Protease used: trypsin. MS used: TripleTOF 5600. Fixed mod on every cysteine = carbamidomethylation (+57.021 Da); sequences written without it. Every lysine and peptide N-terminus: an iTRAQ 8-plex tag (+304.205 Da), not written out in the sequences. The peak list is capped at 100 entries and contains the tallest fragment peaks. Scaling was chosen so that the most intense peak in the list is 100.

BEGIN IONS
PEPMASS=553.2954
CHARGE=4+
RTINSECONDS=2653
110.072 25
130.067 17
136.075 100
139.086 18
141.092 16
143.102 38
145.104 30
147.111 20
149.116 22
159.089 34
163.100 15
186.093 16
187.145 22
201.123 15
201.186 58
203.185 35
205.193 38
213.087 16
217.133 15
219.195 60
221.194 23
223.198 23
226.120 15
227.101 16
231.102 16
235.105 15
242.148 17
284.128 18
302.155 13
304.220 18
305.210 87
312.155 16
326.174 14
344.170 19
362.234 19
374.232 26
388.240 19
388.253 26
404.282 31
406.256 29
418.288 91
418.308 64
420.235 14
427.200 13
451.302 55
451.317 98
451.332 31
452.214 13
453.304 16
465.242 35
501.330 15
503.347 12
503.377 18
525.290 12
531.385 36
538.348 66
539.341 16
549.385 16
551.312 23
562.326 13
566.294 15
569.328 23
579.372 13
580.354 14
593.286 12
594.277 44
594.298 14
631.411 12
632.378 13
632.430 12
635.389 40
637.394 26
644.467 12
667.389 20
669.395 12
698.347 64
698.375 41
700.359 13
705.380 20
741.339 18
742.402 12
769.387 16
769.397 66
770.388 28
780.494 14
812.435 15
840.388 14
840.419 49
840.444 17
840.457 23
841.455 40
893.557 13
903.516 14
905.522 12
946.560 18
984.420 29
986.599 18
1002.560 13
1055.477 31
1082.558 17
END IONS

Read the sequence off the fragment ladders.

Precursor record: m/z 553.2954 | charge 4+ | neutral mass 2209.152 Da.

Series: y; read from: C-terminus; start: water plus a proton (19.018):
y1 451.317: +432.299 = K(+304.21)
y2 580.354: +129.037 = E
y3 667.389: +87.035 = S
y5 893.557: +226.168 = maybe L/I + L/I
MH+ exceeds the last y ion by 1316.60, corresponding to unidentified residues

From the N-terminus, the b series, with one proton (1.007) as its origin:
b1 465.242: +464.235 = C(+57.02) with the terminal +304.21
b2 594.277: +129.035 = E
b3 741.339: +147.062 = F
b5 984.420: +243.081 = a gap that could be D + Q, or E + N, or G + W
b6 1055.477: +71.057 = A

Across the two ladders, b 1055.477 to the complement of y 893.557: 262.13 = a gap that could be V + Y

That gives CEF<243.081>A<262.13><226.168>SEK; these steps do not settle the rest.

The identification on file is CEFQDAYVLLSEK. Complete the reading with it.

The gap of 243.081 is QD, calculated 243.086.
The gap of 262.13 is YV, calculated 262.132.
The gap of 226.168 is LL, calculated 226.168.
Total: 2209.155 Da calculated, 2209.152 Da from the precursor.

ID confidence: almost certain
Labelled peaks:
- 451.317: y(1) +K
- 580.354: y(2) +E
- 667.389: y(3) +S
- 893.557: y(5) +LL
- 465.242: b(1) +C
- 594.277: b(2) +E
- 741.339: b(3) +F
- 984.420: b(5) +QD
- 1055.477: b(6) +A
- 566.294: a(2)
- 136.075: Imm-Y
- 305.210: intact tag